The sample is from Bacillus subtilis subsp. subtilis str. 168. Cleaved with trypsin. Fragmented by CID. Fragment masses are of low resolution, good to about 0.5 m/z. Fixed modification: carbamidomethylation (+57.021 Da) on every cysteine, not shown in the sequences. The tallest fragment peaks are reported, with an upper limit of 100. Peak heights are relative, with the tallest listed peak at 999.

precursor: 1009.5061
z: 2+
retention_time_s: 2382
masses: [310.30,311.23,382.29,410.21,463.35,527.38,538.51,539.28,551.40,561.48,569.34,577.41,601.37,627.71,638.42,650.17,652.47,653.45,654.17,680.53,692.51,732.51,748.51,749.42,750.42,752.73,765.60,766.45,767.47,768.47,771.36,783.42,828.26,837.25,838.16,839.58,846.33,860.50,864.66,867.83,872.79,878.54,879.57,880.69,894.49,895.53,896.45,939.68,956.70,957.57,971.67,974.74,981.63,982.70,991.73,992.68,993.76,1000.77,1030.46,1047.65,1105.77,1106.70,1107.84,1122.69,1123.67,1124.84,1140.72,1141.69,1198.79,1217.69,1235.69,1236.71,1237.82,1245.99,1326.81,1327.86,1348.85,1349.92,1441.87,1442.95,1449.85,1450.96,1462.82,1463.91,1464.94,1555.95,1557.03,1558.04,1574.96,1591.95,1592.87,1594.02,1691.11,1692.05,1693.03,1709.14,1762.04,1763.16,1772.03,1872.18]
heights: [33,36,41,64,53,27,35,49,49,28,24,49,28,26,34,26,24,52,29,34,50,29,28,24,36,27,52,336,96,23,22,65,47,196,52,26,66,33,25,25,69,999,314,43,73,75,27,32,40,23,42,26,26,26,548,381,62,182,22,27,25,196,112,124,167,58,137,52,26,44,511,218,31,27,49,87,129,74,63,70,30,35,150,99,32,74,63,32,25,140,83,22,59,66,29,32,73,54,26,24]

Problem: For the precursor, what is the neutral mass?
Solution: Applying (m/z − 1.00728) × 2 yields 2016.998 Da.

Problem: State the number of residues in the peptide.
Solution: 17 residues in total.

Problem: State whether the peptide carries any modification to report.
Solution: Nope.

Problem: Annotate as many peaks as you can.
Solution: y4+ (551.40), y5+ +E (680.53), y7+ +PT (878.54), y8+ +L (991.73), y9+ +D (1106.70), y10+ +E (1235.69), y11+ +I (1348.85), y12+ +N (1462.82), y13+ +E (1591.95), y15+ +AV (1762.04), b10+ (1140.72), y7-H2O+ (860.50), y8-NH3+ (974.74), y10-H2O+ (1217.69), y13-NH3+ (1574.96), y14-H2O++ (837.25), b3-NH3+ (311.23), b5-H2O+ (538.51), b5-NH3+ (539.28), b6-H2O+ (652.47), b6-NH3+ (653.45), b7-H2O+ (765.60), b7-NH3+ (766.45), b8-H2O+ (894.49), b8-NH3+ (895.53), b10-H2O+ (1122.69), b10-NH3+ (1123.67), b13-H2O+ (1449.85), precursor-H2O++ (1000.77), b7-NH3+ M+1 (767.47), y7+ M+1 (879.57), b8-NH3+ M+1 (896.45), y8+ M+1 (992.68), y9+ M+1 (1107.84), b10-NH3+ M+1 (1124.84), b10+ M+1 (1141.69), y10+ M+1 (1236.71), y11+ M+1 (1349.92), y12+ M+1 (1463.91), y13+ M+1 (1592.87), y15+ M+1 (1763.16)

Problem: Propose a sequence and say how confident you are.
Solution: QQAVENIEDLPTEQIYK - 99%